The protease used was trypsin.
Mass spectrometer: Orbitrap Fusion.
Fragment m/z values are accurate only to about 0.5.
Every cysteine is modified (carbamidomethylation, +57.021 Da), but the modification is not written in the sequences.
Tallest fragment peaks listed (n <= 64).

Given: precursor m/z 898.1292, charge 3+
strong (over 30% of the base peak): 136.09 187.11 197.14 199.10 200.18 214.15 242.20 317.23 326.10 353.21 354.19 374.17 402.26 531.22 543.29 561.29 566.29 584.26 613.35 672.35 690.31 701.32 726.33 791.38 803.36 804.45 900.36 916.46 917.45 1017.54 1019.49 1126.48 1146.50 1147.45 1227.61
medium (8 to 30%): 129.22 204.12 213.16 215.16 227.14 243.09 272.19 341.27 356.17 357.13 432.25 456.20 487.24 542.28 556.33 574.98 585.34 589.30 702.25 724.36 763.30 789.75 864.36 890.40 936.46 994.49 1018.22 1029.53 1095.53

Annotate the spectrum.
b5: 584.26
y6: 690.31
y10: 1146.50
a2: 214.15
y3: 317.23
y7: 803.36
y9: 1017.54
y10 iso1: 1147.45
y5: 561.29
imm(Y): 136.09
b5-H2O: 566.29
y7++: 402.26
b2: 242.20
y8: 916.46
y7 iso1: 804.45
b3: 357.13
b5 iso1: 585.34
b16-H2O++: 936.46
b10++: 589.30
y19-H2O++: 1095.53
y2: 204.12
b6++: 341.27
y4: 432.25
a5: 556.33

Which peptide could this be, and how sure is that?
LQDKVPAFNYEQIETIIEEDLGK 0.99

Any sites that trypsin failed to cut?
1 in total, after K4.

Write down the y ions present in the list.
y2, y3, y4, y5, y6, y7, y8, y9 and y10.

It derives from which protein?
ABC-1 (Tery_3425, Q10Z03), residues 106 to 128.

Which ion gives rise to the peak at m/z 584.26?
The signal at m/z 584.26 corresponds to b5, namely the first 5 residues (LQDKV), charge 1+.